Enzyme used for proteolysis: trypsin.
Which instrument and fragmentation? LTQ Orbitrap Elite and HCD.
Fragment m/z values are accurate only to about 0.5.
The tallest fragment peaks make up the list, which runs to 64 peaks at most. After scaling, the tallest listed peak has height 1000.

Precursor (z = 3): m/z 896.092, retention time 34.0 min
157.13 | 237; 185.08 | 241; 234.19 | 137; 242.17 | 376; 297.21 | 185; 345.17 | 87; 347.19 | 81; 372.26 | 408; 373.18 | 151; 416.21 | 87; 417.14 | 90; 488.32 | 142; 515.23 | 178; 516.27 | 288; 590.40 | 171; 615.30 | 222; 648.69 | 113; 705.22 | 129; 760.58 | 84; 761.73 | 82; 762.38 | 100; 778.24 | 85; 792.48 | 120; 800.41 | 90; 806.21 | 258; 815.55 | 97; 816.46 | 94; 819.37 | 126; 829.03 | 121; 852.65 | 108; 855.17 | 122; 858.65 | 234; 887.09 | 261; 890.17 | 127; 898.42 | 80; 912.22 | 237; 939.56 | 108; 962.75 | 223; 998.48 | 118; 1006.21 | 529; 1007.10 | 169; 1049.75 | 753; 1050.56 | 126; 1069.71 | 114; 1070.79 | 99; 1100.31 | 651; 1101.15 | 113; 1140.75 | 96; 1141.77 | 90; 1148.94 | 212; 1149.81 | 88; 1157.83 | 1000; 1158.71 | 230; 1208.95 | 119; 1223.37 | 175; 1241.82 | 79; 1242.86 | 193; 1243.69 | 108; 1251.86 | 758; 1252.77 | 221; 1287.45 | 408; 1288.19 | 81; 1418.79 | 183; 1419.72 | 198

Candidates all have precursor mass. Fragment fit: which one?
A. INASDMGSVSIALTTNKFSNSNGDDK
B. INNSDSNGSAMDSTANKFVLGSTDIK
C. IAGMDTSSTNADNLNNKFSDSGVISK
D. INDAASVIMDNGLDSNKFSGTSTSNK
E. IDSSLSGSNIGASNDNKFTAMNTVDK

(C)
Matched fragment ions of the b and y series: 5 for A, 2 for B, 23 for C, 4 for D and 5 for E.

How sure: 0.99
Fragment assignments:
a2	157.13
b2	185.08
y2	234.19
b3	242.17
y3	347.19
b5	488.32
y6	590.40
y13++ or y7	705.22
y14++	762.38
y8	792.48
y15++	819.37
y16++	855.17
y25+++	858.65
precursor-H2O+++	890.17
y17++	912.22
y9	939.56
y18++	962.75
y19++	1006.21
y20++	1049.75
y21++	1100.31
y22++	1157.83
y23++	1223.37
y24++	1251.86
y25++	1287.45